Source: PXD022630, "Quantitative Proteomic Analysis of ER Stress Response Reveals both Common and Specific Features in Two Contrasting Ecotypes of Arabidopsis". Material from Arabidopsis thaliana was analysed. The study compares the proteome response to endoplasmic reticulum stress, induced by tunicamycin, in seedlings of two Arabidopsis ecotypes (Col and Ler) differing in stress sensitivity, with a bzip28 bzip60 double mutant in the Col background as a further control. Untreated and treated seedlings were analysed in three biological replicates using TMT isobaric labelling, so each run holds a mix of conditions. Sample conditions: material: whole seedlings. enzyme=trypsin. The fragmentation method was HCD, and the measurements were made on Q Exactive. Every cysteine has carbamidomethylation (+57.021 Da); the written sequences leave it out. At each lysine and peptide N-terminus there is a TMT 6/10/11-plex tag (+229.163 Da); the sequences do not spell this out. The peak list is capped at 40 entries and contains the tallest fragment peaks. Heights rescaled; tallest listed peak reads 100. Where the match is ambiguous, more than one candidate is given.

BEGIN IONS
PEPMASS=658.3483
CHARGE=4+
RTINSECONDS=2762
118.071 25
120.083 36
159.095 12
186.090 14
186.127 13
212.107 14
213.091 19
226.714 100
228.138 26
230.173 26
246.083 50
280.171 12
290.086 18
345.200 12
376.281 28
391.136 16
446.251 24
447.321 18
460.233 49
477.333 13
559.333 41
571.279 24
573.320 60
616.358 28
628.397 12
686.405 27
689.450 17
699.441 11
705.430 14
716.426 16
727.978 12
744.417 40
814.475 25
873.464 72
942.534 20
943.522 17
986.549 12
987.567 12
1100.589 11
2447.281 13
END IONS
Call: DTLGQEINVTCEVQQLLGNNR, firm
Error: +11.7 ppm
Backbone bonds with an ion: 13 of 20
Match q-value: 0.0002
Protein's organism: Arabidopsis thaliana
Measured neutral mass: 2629.364 Da
Stretches of unproven order: V9-V13, G18-R21
What each peak is: 873.464 = b(6), 573.320 = y(5), 460.233 = y(4), 559.333 = b(3), 744.417 = b(5), 616.358 = b(4), 686.405 = y(6), 230.173 = cleaved tag, 228.138 = IN internal, 814.475 = y(7), 446.251 = b(2), 942.534 = y(8), 290.086 = CE internal, 943.522 = y(8) M+1, 391.136 = TCE internal, 716.426 = a(5), 186.090 = GQ internal, 986.549 = b(7), 987.567 = b(7) M+1, 345.200 = b(1), 1100.589 = b(8)